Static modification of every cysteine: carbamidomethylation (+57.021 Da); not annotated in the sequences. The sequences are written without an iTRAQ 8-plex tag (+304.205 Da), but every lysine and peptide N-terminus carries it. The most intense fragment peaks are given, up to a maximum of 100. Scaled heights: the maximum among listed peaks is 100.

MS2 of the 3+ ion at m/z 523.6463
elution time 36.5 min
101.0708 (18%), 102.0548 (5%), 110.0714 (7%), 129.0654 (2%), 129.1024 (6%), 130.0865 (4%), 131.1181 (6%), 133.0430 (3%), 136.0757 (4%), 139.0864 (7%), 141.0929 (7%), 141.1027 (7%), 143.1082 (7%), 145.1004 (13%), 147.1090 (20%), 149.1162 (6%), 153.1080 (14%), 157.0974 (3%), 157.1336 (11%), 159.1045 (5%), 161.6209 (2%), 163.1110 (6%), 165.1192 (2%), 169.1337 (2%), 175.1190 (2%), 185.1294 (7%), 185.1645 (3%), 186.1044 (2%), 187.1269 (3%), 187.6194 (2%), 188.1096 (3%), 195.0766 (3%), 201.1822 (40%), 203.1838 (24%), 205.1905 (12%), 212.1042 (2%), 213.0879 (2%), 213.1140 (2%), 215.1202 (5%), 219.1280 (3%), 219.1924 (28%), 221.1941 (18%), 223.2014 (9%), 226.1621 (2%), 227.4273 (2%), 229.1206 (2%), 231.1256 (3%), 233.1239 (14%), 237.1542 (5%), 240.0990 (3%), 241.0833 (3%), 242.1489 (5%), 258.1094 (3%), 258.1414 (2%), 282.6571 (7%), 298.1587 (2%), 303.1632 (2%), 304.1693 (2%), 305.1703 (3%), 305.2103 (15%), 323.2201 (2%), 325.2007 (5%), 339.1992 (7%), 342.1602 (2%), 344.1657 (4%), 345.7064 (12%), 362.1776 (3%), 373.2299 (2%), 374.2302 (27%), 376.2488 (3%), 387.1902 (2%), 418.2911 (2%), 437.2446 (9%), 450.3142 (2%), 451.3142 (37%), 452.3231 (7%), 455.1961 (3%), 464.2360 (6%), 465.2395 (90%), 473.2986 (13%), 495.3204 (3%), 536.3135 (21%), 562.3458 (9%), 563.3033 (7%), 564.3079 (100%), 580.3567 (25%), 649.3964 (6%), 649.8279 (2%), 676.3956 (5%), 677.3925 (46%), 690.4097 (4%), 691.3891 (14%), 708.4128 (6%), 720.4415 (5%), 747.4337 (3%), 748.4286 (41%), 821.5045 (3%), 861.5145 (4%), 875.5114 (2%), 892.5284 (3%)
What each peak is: 451.3142 -> y1, 226.1621 -> y1²⁺, 580.3567 -> y2, 708.4128 -> y3, 821.5045 -> y4, 892.5284 -> y5, 465.2395 -> b1, 564.3079 -> b2, 677.3925 -> b3, 748.4286 -> b4, 861.5145 -> b5, 562.3458 -> y2-H2O, 690.4097 -> y3-H2O, 691.3891 -> y3-NH3, 345.7064 -> y3-H2O²⁺, 875.5114 -> y5-NH3, 437.2446 -> a1, 536.3135 -> a2, 649.3964 -> a3, 242.1489 -> int LQ, 101.0708 -> imm. Q, 102.0548 -> imm. E, 133.0430 -> imm. C(cam), 305.2103 -> whole tag
Sequence: CVIALQEK - near certain, 99%
Modified residues: only the fixed ones | Elemental formula: C55[13C]14H121N17[15N]2O19S | Matched intensity: 50% | Observed mass: 1567.917 Da | Order not fixed by the main ion series: none

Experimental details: The origin of the sample is Capra hircus. Experimental condition: strain: Anhui white goat; material: ovary; itraq mix: prepubertal and pubertal ovaries. Protease used: trypsin. Mass spectrometer: Q Exactive HF.